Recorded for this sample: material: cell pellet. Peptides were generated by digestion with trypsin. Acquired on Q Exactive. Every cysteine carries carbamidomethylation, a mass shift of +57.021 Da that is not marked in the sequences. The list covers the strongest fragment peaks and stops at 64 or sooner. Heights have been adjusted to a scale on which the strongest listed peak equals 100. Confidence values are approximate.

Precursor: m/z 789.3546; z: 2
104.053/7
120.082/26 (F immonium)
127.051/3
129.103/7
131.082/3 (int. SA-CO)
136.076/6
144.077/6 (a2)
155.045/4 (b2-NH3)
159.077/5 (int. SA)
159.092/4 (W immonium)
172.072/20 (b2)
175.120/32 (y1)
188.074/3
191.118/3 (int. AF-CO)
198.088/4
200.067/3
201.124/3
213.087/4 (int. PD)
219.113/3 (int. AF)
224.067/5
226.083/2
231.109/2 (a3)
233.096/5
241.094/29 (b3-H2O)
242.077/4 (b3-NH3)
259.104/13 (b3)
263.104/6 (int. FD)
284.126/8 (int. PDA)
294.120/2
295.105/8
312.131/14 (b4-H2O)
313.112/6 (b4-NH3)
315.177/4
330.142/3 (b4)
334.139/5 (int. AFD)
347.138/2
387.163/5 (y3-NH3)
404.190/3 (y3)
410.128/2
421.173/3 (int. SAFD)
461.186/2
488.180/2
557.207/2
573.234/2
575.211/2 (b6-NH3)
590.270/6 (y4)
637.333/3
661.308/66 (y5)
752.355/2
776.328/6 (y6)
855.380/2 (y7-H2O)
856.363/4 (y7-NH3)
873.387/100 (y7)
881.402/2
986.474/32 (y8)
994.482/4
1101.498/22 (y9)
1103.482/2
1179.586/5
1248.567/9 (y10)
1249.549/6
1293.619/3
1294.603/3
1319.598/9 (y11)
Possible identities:
1. NGSAFDIPDAWNDR - near certain
Explained intensity: 82%
Bonds covered: 11 of 13
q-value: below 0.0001
Source protein: ABC transporter, solute-binding protein (FUT82_03110, A0A0B7GVX3)
Position in protein: 244-257
Neutral mass: 1576.695 Da
Stretches of unproven order: N1-G2, N12-D13